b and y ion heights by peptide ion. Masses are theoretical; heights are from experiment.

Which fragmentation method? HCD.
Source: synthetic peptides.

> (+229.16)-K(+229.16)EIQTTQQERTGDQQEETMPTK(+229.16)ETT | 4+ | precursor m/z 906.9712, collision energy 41
```text
Mz 1295.1615; i 6; id b18^2
Mz 1244.6376; i 8; id b17^2
Mz 1180.1163; i 8; id b16^2
Mz 1137.6023; i 6; id y8
Mz 1115.5951; i 8; id b15^2
Mz 1058.6610; i 7; id b5
Mz 1051.5658; i 9; id b14^2
Mz 1036.5546; i 17; id y7
Mz 987.5364; i 41; id b13^2
Mz 957.6133; i 6; id b4
Mz 905.5141; i 100; id y6
Mz 830.0942; i 21; id b17^3
Mz 829.5547; i 9; id b3
Mz 808.4614; i 21; id y5
Mz 787.0800; i 30; id b16^3
Mz 772.9379; i 9; id b9^2
Mz 744.0658; i 23; id b15^3
Mz 716.4707; i 17; id b2
Mz 708.4166; i 16; id b8^2
Mz 707.4137; i 26; id y4
Mz 701.3796; i 13; id b14^3
Mz 658.6934; i 69; id b13^3
Mz 644.3873; i 12; id b7^2
Mz 587.4281; i 14; id b1
Mz 580.3580; i 9; id b6^2
Mz 529.8342; i 16; id b5^2
Mz 479.3103; i 45; id b4^2
Mz 453.2607; i 8; id y6^2
Mz 415.2810; i 19; id b3^2
Mz 358.7390; i 69; id b2^2
Mz 294.2177; i 5; id b1^2
```

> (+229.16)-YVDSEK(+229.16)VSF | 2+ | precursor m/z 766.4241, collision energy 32
```text
Mz 1139.6146; i 29; id y8
Mz 1040.5461; i 25; id y7
Mz 925.5192; i 57; id y6
Mz 838.4872; i 6; id y5
Mz 823.4035; i 21; id b5
Mz 709.4446; i 23; id y4
Mz 694.3609; i 9; id b4
Mz 683.8846; i 49; id b8^2
Mz 640.3685; i 81; id b7^2
Mz 607.3289; i 100; id b3
Mz 590.8344; i 74; id b6^2
Mz 492.3019; i 29; id b2
Mz 393.2336; i 60; id b1
Mz 253.1183; i 2; id y2
```

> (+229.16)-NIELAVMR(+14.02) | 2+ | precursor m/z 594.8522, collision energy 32
```text
Mz 1000.5699; i 32; id b7
Mz 869.5294; i 57; id b6
Mz 845.4913; i 19; id y7
Mz 770.4610; i 54; id b5
Mz 732.4073; i 17; id y6
Mz 699.4238; i 22; id b4
Mz 603.3647; i 28; id y5
Mz 586.3398; i 100; id b3
Mz 490.2806; i 9; id y4
Mz 457.2972; i 13; id b2
Mz 344.2131; i 30; id b1
Mz 320.1751; i 5; id y2
Mz 189.1346; i 91; id y1
```

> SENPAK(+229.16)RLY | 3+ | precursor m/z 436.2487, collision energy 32
```text
Mz 610.3535; i 7; id y8^2
Mz 545.8322; i 92; id y7^2
Mz 488.8107; i 100; id y6^2
Mz 451.2664; i 3; id y3
Mz 440.2843; i 8; id y5^2
Mz 404.7657; i 3; id y4^2
Mz 331.1248; i 1; id b3
Mz 217.0819; i 18; id b2
Mz 182.0812; i 5; id y1
```

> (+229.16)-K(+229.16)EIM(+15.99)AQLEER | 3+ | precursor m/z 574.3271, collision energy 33
```text
Mz 1005.5034; i 2; id y8
Mz 892.4193; i 2; id y7
Mz 773.9312; i 10; id b9^2
Mz 745.3839; i 12; id y6
Mz 716.4707; i 3; id b2
Mz 709.4099; i 32; id b8^2
Mz 674.3468; i 5; id y5
Mz 644.8886; i 21; id b7^2
Mz 588.3466; i 33; id b6^2
Mz 587.4281; i 3; id b1
Mz 546.2882; i 6; id y4
Mz 524.3173; i 12; id b5^2
Mz 488.7987; i 13; id b4^2
Mz 433.2041; i 3; id y3
Mz 415.2810; i 28; id b3^2
Mz 358.7390; i 53; id b2^2
Mz 304.1616; i 100; id y2
Mz 294.2177; i 13; id b1^2
Mz 175.1190; i 46; id y1
```

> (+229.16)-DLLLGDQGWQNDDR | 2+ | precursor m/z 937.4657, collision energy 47
```text
Mz 1018.4337; i 1; id y8
Mz 856.4977; i 4; id b6
Mz 741.4708; i 1; id b5
Mz 684.4493; i 3; id b4
Mz 571.3653; i 16; id b3
Mz 519.2158; i 1; id y4
Mz 458.2812; i 32; id b2
Mz 405.1729; i 2; id y3
Mz 345.1971; i 100; id b1
Mz 290.1459; i 32; id y2
Mz 175.1190; i 40; id y1
```

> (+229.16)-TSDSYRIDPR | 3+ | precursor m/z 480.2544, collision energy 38
```text
Mz 939.4733; i 1; id b6
Mz 783.3722; i 2; id b5
Mz 620.3089; i 6; id b4
Mz 584.2958; i 59; id b8^2
Mz 533.2769; i 14; id b3
Mz 526.7823; i 3; id b7^2
Mz 470.2403; i 13; id b6^2
Mz 418.2499; i 1; id b2
Mz 331.2179; i 2; id b1
Mz 272.1717; i 100; id y2
Mz 175.1190; i 25; id y1
```